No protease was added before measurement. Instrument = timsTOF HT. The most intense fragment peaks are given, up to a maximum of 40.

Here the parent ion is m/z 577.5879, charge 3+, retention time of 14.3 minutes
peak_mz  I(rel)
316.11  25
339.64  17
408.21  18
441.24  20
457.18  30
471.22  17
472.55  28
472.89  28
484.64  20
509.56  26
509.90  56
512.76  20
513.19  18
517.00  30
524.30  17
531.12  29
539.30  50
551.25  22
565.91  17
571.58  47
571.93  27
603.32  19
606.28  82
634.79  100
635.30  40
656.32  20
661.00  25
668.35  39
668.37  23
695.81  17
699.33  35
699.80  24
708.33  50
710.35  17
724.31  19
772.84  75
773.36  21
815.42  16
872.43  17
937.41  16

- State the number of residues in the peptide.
  The peptide is 15 residues long.

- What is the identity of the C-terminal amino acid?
  Q (glutamine).

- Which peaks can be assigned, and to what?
  539.30 → y4
668.35 → y5 +E
815.42 → y6 +F
408.21 → y6^2
872.43 → y7 +G
606.28 → y10^2 +HDS
634.79 → y11^2 +G
708.33 → y12^2 +F
472.55 → y12^3
772.84 → y13^2 +E
316.11 → b3 +DAE
724.31 → b13^2
699.80 → y12-NH3^2
571.58 → parent-H2O^3
457.18 → internal FGHD

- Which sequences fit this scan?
  DAEFGHDSGFEVRHQ
Chance of being right: 99%
Lower-ranked matches: none found